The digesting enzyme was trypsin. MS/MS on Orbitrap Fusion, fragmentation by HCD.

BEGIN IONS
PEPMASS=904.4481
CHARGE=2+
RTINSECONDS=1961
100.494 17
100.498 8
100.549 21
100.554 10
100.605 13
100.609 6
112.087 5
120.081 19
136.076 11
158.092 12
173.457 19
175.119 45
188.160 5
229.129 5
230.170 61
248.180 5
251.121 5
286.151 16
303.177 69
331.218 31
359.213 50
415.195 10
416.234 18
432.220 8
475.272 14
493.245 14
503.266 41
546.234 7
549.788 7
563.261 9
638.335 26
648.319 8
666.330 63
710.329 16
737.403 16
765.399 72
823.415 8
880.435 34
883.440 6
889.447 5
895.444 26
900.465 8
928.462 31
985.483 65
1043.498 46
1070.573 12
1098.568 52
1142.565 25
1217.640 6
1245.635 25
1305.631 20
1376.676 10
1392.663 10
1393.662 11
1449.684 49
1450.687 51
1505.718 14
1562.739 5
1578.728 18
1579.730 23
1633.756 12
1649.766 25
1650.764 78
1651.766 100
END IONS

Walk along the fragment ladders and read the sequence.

With m/z 904.4481 and charge 2+, the precursor has a neutral mass of 1806.882 Da.

y ions in order from the C-terminus, measured from water plus a proton (19.018):
y1 175.119: +156.101 = R
y 303.177: +128.058 = maybe Q, or A + G; order not shown
y 432.220: +129.043 = E
y 563.261: +131.041 = M
y 710.329: +147.068 = F
y 823.415: +113.086 = L/I
y 880.435: +57.020 = G
y 1043.498: +163.063 = Y
y 1142.565: +99.067 = V
y 1305.631: +163.066 = Y
y 1392.663: +87.032 = S
y 1449.684: +57.021 = G
Step from the last y ion to MH+: 358.20 = E with the terminal +229.16

In the b series, reading runs from the N-terminus and begins at a proton (1.007):
b1 359.213: +358.206 = E with the terminal +229.16
b2 416.234: +57.021 = G
b3 503.266: +87.032 = S
b4 666.330: +163.064 = Y
b5 765.399: +99.069 = V
b6 928.462: +163.063 = Y
b7 985.483: +57.021 = G
b8 1098.568: +113.085 = L/I
b9 1245.635: +147.067 = F
b10 1376.676: +131.041 = M
b11 1505.718: +129.042 = E
b12 1562.739: +57.021 = G
Gap from the last b ion to MH+ - H2O: 227.14 = maybe A + R, or L/I + N, or Q + V; order not shown

Joining the ladders at b 1562.739 and y 175.119: 71.04 = A

Result: (tmt)-EGSYVYGLFMEGAR, 1806.881 Da (calculated). The mass differences alone cannot distinguish L from I.

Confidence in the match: 99%
Assignments: 765.399 -> b5+, 303.177 -> y3+, 985.483 -> b7+, 666.330 -> b4+, 230.170 -> intact tag, 1098.568 -> b8+, 1450.687 -> y13+ M+1, 359.213 -> b1+, 1449.684 -> y13+, 1043.498 -> y9+, 175.119 -> y1+, 503.266 -> b3+, 880.435 -> y8+, 331.218 -> a1+, 928.462 -> b6+, 895.444 -> precursor-H2O++, 638.335 -> a4+, 1245.635 -> b9+, 1142.565 -> y10+, 1305.631 -> y11+, 120.081 -> imm. F, 416.234 -> b2+, 737.403 -> a5+, 710.329 -> y6+, 286.151 -> y3-NH3+, 1505.718 -> b11+, 475.272 -> a3+, 158.092 -> y1-NH3+, 1070.573 -> a8+, 136.076 -> imm. Y, 1393.662 -> y12+ M+1, 415.195 -> y4-NH3+, 1376.676 -> b10+, 1392.663 -> y12+, 563.261 -> y5+, 823.415 -> y7+, 900.465 -> a6+, 432.220 -> y4+, 648.319 -> b4-H2O+, 546.234 -> y5-NH3+, 1217.640 -> a9+, 112.087 -> imm. R-NH3, 229.129 -> y2-NH3+, 1562.739 -> b12+